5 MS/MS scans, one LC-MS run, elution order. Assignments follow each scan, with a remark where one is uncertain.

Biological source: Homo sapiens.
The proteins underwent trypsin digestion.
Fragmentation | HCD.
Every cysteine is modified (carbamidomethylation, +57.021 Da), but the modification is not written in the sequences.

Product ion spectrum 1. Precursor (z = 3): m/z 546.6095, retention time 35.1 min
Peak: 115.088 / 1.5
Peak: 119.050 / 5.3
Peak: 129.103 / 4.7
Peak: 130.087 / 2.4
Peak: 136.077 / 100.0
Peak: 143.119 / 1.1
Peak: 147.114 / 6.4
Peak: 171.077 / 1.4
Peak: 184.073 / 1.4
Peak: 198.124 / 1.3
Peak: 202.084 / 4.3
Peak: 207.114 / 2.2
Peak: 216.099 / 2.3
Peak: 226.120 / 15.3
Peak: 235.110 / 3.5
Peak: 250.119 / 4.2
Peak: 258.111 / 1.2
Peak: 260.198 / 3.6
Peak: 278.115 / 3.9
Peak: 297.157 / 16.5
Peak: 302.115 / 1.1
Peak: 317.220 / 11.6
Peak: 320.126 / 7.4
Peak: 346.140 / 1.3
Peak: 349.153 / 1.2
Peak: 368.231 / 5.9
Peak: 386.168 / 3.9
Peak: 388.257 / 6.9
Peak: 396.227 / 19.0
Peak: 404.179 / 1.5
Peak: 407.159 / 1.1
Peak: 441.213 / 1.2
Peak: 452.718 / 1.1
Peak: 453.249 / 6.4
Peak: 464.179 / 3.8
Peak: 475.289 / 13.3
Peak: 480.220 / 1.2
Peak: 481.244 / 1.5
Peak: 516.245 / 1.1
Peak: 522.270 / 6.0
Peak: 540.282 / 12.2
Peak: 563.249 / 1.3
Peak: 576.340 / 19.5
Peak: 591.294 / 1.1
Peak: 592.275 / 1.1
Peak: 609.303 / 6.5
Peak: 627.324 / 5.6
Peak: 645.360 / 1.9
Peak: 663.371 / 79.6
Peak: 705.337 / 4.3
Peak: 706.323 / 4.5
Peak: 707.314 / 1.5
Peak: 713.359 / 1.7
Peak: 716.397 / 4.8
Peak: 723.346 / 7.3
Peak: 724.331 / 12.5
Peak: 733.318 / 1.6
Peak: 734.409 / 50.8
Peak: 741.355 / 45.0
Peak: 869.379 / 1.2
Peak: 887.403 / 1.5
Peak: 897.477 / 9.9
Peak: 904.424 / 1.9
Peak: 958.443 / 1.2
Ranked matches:
* PQAVGSSNYASTSAGLK [99%]
Ions assigned:
Peak: 115.088 / 1.5 unassigned
Peak: 119.050 / 5.3 unassigned
Peak: 129.103 / 4.7 y1-18
Peak: 130.087 / 2.4 y1-17
Peak: 136.077 / 100.0 imm. Y
Peak: 143.119 / 1.1 unassigned
Peak: 147.114 / 6.4 y1
Peak: 171.077 / 1.4 unassigned
Peak: 184.073 / 1.4 internal SN-18
Peak: 198.124 / 1.3 a2
Peak: 202.084 / 4.3 internal SN
Peak: 207.114 / 2.2 internal YA-28
Peak: 216.099 / 2.3 internal SAG
Peak: 226.120 / 15.3 b2
Peak: 235.110 / 3.5 internal YA
Peak: 250.119 / 4.2 internal NY-28
Peak: 258.111 / 1.2 unassigned
Peak: 260.198 / 3.6 y2
Peak: 278.115 / 3.9 internal NY
Peak: 297.157 / 16.5 b3
Peak: 302.115 / 1.1 unassigned
Peak: 317.220 / 11.6 y3
Peak: 320.126 / 7.4 unassigned
Peak: 346.140 / 1.3 internal GSSN
Peak: 349.153 / 1.2 internal NYA
Peak: 368.231 / 5.9 a4
Peak: 386.168 / 3.9 unassigned
Peak: 388.257 / 6.9 y4
Peak: 396.227 / 19.0 b4
Peak: 404.179 / 1.5 unassigned
Peak: 407.159 / 1.1 unassigned
Peak: 441.213 / 1.2 unassigned
Peak: 452.718 / 1.1 unassigned
Peak: 453.249 / 6.4 b5
Peak: 464.179 / 3.8 unassigned
Peak: 475.289 / 13.3 y5
Peak: 480.220 / 1.2 unassigned
Peak: 481.244 / 1.5 unassigned
Peak: 516.245 / 1.1 unassigned
Peak: 522.270 / 6.0 b6-18
Peak: 540.282 / 12.2 b6
Peak: 563.249 / 1.3 unassigned
Peak: 576.340 / 19.5 y6
Peak: 591.294 / 1.1 unassigned
Peak: 592.275 / 1.1 unassigned
Peak: 609.303 / 6.5 b7-18
Peak: 627.324 / 5.6 unassigned
Peak: 645.360 / 1.9 y7-18
Peak: 663.371 / 79.6 y7
Peak: 705.337 / 4.3 unassigned
Peak: 706.323 / 4.5 unassigned
Peak: 707.314 / 1.5 unassigned
Peak: 713.359 / 1.7 a8
Peak: 716.397 / 4.8 y8-18
Peak: 723.346 / 7.3 b8-18
Peak: 724.331 / 12.5 b8-17
Peak: 733.318 / 1.6 unassigned
Peak: 734.409 / 50.8 y8
Peak: 741.355 / 45.0 b8
Peak: 869.379 / 1.2 unassigned
Peak: 887.403 / 1.5 b9-17
Peak: 897.477 / 9.9 y9
Peak: 904.424 / 1.9 b9
Peak: 958.443 / 1.2 b10-17

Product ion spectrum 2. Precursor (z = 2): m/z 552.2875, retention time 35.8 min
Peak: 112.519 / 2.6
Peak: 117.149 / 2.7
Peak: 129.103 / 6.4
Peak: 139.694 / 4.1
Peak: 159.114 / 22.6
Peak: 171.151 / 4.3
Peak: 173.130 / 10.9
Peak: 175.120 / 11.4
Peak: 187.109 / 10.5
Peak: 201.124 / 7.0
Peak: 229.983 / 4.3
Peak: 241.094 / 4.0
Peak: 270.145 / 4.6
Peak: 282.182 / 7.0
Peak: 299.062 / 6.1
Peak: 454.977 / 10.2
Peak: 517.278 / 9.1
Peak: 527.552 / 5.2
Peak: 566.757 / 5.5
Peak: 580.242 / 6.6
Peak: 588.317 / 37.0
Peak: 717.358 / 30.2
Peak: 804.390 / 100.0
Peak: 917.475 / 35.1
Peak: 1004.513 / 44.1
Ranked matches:
* VSLSEANVER [65%]
* VSLSEANVQ(deam)R [15%]
* VSLSEAN(deam)VQR [10%]
Ions assigned (best match):
Peak: 112.519 / 2.6 unassigned
Peak: 117.149 / 2.7 unassigned
Peak: 129.103 / 6.4 unassigned
Peak: 139.694 / 4.1 unassigned
Peak: 159.114 / 22.6 a2
Peak: 171.151 / 4.3 unassigned
Peak: 173.130 / 10.9 internal SL-28
Peak: 175.120 / 11.4 y1
Peak: 187.109 / 10.5 b2
Peak: 201.124 / 7.0 internal SL
Peak: 229.983 / 4.3 unassigned
Peak: 241.094 / 4.0 unassigned
Peak: 270.145 / 4.6 unassigned
Peak: 282.182 / 7.0 b3-18
Peak: 299.062 / 6.1 unassigned
Peak: 454.977 / 10.2 unassigned
Peak: 517.278 / 9.1 y4
Peak: 527.552 / 5.2 unassigned
Peak: 566.757 / 5.5 unassigned
Peak: 580.242 / 6.6 unassigned
Peak: 588.317 / 37.0 y5
Peak: 717.358 / 30.2 y6
Peak: 804.390 / 100.0 y7
Peak: 917.475 / 35.1 y8
Peak: 1004.513 / 44.1 y9

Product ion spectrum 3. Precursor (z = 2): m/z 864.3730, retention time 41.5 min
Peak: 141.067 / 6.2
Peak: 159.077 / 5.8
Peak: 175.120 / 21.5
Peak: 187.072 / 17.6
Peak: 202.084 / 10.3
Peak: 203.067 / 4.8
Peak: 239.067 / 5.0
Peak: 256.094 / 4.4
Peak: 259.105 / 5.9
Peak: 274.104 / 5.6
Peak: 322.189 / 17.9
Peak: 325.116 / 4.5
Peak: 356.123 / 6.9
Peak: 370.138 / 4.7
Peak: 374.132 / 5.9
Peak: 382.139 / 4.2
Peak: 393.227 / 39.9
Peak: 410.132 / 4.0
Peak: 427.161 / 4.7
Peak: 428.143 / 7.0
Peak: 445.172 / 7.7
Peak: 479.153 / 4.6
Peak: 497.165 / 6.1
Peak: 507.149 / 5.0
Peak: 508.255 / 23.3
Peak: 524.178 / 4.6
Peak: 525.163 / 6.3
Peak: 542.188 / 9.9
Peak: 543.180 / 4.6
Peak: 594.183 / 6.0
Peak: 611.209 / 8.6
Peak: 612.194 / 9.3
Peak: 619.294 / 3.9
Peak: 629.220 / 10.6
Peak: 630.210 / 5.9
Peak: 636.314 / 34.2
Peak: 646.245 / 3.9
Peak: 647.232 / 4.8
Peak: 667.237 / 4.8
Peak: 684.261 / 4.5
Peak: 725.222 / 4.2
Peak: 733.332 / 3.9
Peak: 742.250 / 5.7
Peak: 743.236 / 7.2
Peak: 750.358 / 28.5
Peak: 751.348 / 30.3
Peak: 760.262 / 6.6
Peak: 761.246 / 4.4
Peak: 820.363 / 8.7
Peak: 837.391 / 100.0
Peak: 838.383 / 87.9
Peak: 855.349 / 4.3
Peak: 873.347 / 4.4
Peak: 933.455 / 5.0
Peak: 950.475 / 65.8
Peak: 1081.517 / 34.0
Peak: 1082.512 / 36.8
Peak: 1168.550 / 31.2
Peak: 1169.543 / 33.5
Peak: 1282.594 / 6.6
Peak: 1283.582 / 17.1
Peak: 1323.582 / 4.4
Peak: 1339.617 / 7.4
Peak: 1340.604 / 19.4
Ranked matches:
* ADSNGN(deam)SMLSNQDAFR [90%]
Ions assigned:
Peak: 141.067 / 6.2 unassigned
Peak: 159.077 / 5.8 a2
Peak: 175.120 / 21.5 y1
Peak: 187.072 / 17.6 b2
Peak: 202.084 / 10.3 internal SN
Peak: 203.067 / 4.8 internal DS
Peak: 239.067 / 5.0 unassigned
Peak: 256.094 / 4.4 b3-18
Peak: 259.105 / 5.9 internal SNG
Peak: 274.104 / 5.6 b3
Peak: 322.189 / 17.9 y2
Peak: 325.116 / 4.5 unassigned
Peak: 356.123 / 6.9 unassigned
Peak: 370.138 / 4.7 b4-18
Peak: 374.132 / 5.9 internal DSNG
Peak: 382.139 / 4.2 unassigned
Peak: 393.227 / 39.9 y3
Peak: 410.132 / 4.0 unassigned
Peak: 427.161 / 4.7 b5-18
Peak: 428.143 / 7.0 b5-17
Peak: 445.172 / 7.7 b5
Peak: 479.153 / 4.6 unassigned
Peak: 497.165 / 6.1 unassigned
Peak: 507.149 / 5.0 unassigned
Peak: 508.255 / 23.3 y4
Peak: 524.178 / 4.6 unassigned
Peak: 525.163 / 6.3 unassigned
Peak: 542.188 / 9.9 b6-18
Peak: 543.180 / 4.6 unassigned
Peak: 594.183 / 6.0 unassigned
Peak: 611.209 / 8.6 unassigned
Peak: 612.194 / 9.3 unassigned
Peak: 619.294 / 3.9 unassigned
Peak: 629.220 / 10.6 b7-18
Peak: 630.210 / 5.9 b7-17
Peak: 636.314 / 34.2 y5
Peak: 646.245 / 3.9 unassigned
Peak: 647.232 / 4.8 b7
Peak: 667.237 / 4.8 unassigned
Peak: 684.261 / 4.5 unassigned
Peak: 725.222 / 4.2 unassigned
Peak: 733.332 / 3.9 y6-17
Peak: 742.250 / 5.7 unassigned
Peak: 743.236 / 7.2 unassigned
Peak: 750.358 / 28.5 y6
Peak: 751.348 / 30.3 unassigned
Peak: 760.262 / 6.6 b8-18
Peak: 761.246 / 4.4 b8-17
Peak: 820.363 / 8.7 y7-17
Peak: 837.391 / 100.0 y7
Peak: 838.383 / 87.9 unassigned
Peak: 855.349 / 4.3 unassigned
Peak: 873.347 / 4.4 b9-18
Peak: 933.455 / 5.0 y8-17
Peak: 950.475 / 65.8 y8
Peak: 1081.517 / 34.0 y9
Peak: 1082.512 / 36.8 y9 13C
Peak: 1168.550 / 31.2 y10
Peak: 1169.543 / 33.5 unassigned
Peak: 1282.594 / 6.6 unassigned
Peak: 1283.582 / 17.1 y11
Peak: 1323.582 / 4.4 y12-17
Peak: 1339.617 / 7.4 unassigned
Peak: 1340.604 / 19.4 y12

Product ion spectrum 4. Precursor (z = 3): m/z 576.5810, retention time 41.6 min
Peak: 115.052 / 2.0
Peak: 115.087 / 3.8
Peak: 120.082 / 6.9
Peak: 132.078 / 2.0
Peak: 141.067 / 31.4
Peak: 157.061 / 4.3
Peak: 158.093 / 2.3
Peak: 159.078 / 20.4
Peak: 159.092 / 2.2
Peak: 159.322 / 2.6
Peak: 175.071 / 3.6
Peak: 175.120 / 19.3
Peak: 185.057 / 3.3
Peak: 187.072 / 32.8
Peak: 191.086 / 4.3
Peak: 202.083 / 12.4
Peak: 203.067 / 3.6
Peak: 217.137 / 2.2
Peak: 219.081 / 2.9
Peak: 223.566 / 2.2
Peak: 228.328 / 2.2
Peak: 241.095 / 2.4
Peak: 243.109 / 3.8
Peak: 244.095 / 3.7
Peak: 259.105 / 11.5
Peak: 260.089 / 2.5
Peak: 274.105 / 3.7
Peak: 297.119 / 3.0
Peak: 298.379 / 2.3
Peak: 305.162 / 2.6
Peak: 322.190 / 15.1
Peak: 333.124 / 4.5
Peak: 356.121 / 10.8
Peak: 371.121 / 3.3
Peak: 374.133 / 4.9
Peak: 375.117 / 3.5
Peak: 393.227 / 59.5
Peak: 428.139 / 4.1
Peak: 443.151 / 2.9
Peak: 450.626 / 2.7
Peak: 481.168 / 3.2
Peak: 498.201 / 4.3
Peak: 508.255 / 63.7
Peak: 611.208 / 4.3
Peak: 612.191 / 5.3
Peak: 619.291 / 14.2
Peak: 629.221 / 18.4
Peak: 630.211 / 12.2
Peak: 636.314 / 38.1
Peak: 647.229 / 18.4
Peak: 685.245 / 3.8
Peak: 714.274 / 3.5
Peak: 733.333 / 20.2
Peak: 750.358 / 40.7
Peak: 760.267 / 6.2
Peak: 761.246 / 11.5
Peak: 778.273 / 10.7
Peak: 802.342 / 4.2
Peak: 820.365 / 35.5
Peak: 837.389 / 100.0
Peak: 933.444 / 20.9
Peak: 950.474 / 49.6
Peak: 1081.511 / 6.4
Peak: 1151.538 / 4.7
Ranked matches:
* ADSN(deam)GNSMLSNQDAFR [95%]
Ions assigned:
Peak: 115.052 / 2.0 unassigned
Peak: 115.087 / 3.8 unassigned
Peak: 120.082 / 6.9 imm. F
Peak: 132.078 / 2.0 unassigned
Peak: 141.067 / 31.4 unassigned
Peak: 157.061 / 4.3 unassigned
Peak: 158.093 / 2.3 y1-17
Peak: 159.078 / 20.4 a2
Peak: 159.092 / 2.2 unassigned
Peak: 159.322 / 2.6 unassigned
Peak: 175.071 / 3.6 internal DS-28
Peak: 175.120 / 19.3 y1
Peak: 185.057 / 3.3 internal DS-18
Peak: 187.072 / 32.8 b2
Peak: 191.086 / 4.3 internal SM-28
Peak: 202.083 / 12.4 internal NS
Peak: 203.067 / 3.6 internal DS
Peak: 217.137 / 2.2 unassigned
Peak: 219.081 / 2.9 internal SM
Peak: 223.566 / 2.2 unassigned
Peak: 228.328 / 2.2 unassigned
Peak: 241.095 / 2.4 internal GNS-18
Peak: 243.109 / 3.8 internal NQ
Peak: 244.095 / 3.7 internal QD
Peak: 259.105 / 11.5 internal GNS
Peak: 260.089 / 2.5 internal SN(deam)G
Peak: 274.105 / 3.7 b3
Peak: 297.119 / 3.0 unassigned
Peak: 298.379 / 2.3 unassigned
Peak: 305.162 / 2.6 y2-17
Peak: 322.190 / 15.1 y2
Peak: 333.124 / 4.5 internal NSM
Peak: 356.121 / 10.8 unassigned
Peak: 371.121 / 3.3 b4-18
Peak: 374.133 / 4.9 internal SN(deam)GN
Peak: 375.117 / 3.5 internal DSN(deam)G
Peak: 393.227 / 59.5 y3
Peak: 428.139 / 4.1 b5-18
Peak: 443.151 / 2.9 unassigned
Peak: 450.626 / 2.7 unassigned
Peak: 481.168 / 3.2 unassigned
Peak: 498.201 / 4.3 unassigned
Peak: 508.255 / 63.7 y4
Peak: 611.208 / 4.3 unassigned
Peak: 612.191 / 5.3 unassigned
Peak: 619.291 / 14.2 y5-17
Peak: 629.221 / 18.4 b7-18
Peak: 630.211 / 12.2 unassigned
Peak: 636.314 / 38.1 y5
Peak: 647.229 / 18.4 b7
Peak: 685.245 / 3.8 unassigned
Peak: 714.274 / 3.5 unassigned
Peak: 733.333 / 20.2 y6-17
Peak: 750.358 / 40.7 y6
Peak: 760.267 / 6.2 b8-18
Peak: 761.246 / 11.5 b8-17
Peak: 778.273 / 10.7 b8
Peak: 802.342 / 4.2 unassigned
Peak: 820.365 / 35.5 y7-17
Peak: 837.389 / 100.0 y7
Peak: 933.444 / 20.9 y8-17
Peak: 950.474 / 49.6 y8
Peak: 1081.511 / 6.4 y9
Peak: 1151.538 / 4.7 unassigned

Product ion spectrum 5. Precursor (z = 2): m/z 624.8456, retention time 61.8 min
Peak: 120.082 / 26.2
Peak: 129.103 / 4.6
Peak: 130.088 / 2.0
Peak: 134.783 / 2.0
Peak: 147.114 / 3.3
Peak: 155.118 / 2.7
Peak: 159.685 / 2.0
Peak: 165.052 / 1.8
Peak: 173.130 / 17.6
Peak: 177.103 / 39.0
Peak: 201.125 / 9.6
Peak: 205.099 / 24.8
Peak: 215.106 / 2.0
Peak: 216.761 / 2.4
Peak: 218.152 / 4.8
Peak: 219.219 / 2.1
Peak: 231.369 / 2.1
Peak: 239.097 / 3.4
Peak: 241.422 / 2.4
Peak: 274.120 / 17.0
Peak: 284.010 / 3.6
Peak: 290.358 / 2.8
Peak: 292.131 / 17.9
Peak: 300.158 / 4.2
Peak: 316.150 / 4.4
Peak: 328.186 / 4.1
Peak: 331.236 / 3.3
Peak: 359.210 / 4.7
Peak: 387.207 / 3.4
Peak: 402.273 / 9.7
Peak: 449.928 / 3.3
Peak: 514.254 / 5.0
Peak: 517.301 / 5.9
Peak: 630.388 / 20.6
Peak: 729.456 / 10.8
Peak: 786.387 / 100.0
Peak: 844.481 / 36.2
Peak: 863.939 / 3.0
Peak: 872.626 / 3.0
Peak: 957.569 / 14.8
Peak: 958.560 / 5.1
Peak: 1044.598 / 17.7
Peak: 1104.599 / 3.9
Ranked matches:
* GFSIDVLDALAK [99%]
Ions assigned:
Peak: 120.082 / 26.2 imm. F
Peak: 129.103 / 4.6 y1-18
Peak: 130.088 / 2.0 y1-17
Peak: 134.783 / 2.0 unassigned
Peak: 147.114 / 3.3 y1
Peak: 155.118 / 2.7 unassigned
Peak: 159.685 / 2.0 unassigned
Peak: 165.052 / 1.8 unassigned
Peak: 173.130 / 17.6 unassigned
Peak: 177.103 / 39.0 a2
Peak: 201.125 / 9.6 y2-17
Peak: 205.099 / 24.8 b2
Peak: 215.106 / 2.0 internal DV
Peak: 216.761 / 2.4 unassigned
Peak: 218.152 / 4.8 y2
Peak: 219.219 / 2.1 unassigned
Peak: 231.369 / 2.1 unassigned
Peak: 239.097 / 3.4 unassigned
Peak: 241.422 / 2.4 unassigned
Peak: 274.120 / 17.0 b3-18
Peak: 284.010 / 3.6 unassigned
Peak: 290.358 / 2.8 unassigned
Peak: 292.131 / 17.9 b3
Peak: 300.158 / 4.2 internal LDA
Peak: 316.150 / 4.4 internal SID
Peak: 328.186 / 4.1 internal IDV
Peak: 331.236 / 3.3 y3
Peak: 359.210 / 4.7 unassigned
Peak: 387.207 / 3.4 b4-18
Peak: 402.273 / 9.7 y4
Peak: 449.928 / 3.3 unassigned
Peak: 514.254 / 5.0 unassigned
Peak: 517.301 / 5.9 y5
Peak: 630.388 / 20.6 y6
Peak: 729.456 / 10.8 y7
Peak: 786.387 / 100.0 unassigned
Peak: 844.481 / 36.2 y8
Peak: 863.939 / 3.0 unassigned
Peak: 872.626 / 3.0 unassigned
Peak: 957.569 / 14.8 y9
Peak: 958.560 / 5.1 unassigned
Peak: 1044.598 / 17.7 y10
Peak: 1104.599 / 3.9 unassigned